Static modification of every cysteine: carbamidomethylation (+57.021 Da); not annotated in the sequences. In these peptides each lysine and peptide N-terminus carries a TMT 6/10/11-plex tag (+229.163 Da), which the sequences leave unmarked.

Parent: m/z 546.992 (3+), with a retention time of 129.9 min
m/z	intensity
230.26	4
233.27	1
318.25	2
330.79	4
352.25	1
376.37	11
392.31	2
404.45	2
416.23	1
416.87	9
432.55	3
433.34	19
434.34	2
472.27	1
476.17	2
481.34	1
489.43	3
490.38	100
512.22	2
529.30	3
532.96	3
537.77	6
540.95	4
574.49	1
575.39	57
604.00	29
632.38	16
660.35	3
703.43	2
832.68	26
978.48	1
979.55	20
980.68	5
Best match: GVFVAEFIGGGK (prob. 0.99)
Modified residues: only the fixed ones; Share of listed intensity explained: 90%; Observed mass: 1637.954 Da; Residues whose order the peaks leave open: G1-A5, I8-G9
Peak labels:
230.26	4	?
233.27	1	?
318.25	2	?
330.79	4	y5(2+)
352.25	1	?
376.37	11	y1
392.31	2	?
404.45	2	y6(2+)
416.23	1	?
416.87	9	b6(2+)
432.55	3	?
433.34	19	y2
434.34	2	y2+i
472.27	1	?
476.17	2	?
481.34	1	?
489.43	3	?
490.38	100	y3 or b7(2+)
512.22	2	?
529.30	3	y4-H2O
532.96	3	?
537.77	6	b8-H2O(2+)
540.95	4	?
574.49	1	?
575.39	57	b9(2+)
604.00	29	b10(2+)
632.38	16	b4 or b11(2+)
660.35	3	y5
703.43	2	b5
832.68	26	b6
978.48	1	?
979.55	20	b7
980.68	5	b7+i

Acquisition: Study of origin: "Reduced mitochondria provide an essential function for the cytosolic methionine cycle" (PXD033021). Species sampled: Paratrimastix pyriformis. Experimental condition: material: cells; tmt channels: differential centrifugation subcellular fractions (LOPIT). Enzyme: trypsin. Instrument used: Orbitrap Fusion. Fragmentation used: CID. Fragments were measured at unit resolution, so match them within 0.5 m/z.